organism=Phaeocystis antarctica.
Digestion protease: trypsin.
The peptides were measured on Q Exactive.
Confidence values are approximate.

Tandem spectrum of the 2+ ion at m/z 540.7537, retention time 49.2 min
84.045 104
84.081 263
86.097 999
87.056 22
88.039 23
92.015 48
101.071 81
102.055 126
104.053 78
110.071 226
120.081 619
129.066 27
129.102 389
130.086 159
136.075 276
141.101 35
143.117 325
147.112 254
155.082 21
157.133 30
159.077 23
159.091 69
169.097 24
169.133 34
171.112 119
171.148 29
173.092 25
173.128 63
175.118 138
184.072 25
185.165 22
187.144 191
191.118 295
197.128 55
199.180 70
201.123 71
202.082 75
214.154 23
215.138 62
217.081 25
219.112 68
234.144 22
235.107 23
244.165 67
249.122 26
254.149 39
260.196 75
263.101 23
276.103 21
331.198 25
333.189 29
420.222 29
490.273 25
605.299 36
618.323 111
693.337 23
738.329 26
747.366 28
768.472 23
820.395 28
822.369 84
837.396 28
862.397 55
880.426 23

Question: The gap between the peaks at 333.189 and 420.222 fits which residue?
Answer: The spacing comes out at 87.033. That corresponds to serine (S), residue mass 87.032.

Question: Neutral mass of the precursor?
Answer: Take the m/z, subtract 1.00728, multiply what remains by 2, and you get 1079.493 Da.

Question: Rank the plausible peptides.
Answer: AFDEPTSWK
Certainty: near certain
Alternatives: n/a

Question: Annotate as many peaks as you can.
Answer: 147.112 [y1+] | 333.189 [y2+] | 420.222 [y3+] | 618.323 [y5+] | 747.366 [y6+] | 862.397 [y7+] | 219.112 [b2+] | 129.102 [y1-H2O+] | 130.086 [y1-NH3+] | 191.118 [a2+] | 84.045 [imm E-H2O] | 84.081 [imm K-NH3] | 88.039 [imm D] | 102.055 [imm E] | 120.081 [imm F] | 159.091 [imm W]

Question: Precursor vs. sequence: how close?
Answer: Calculation gives m/z 540.7535, hence an error of +0.4 ppm.

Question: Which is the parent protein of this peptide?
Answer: histidine kinase (PANT1444_LOCUS18853, A0A7S0I051), residues 651 to 659.

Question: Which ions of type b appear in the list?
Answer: b2.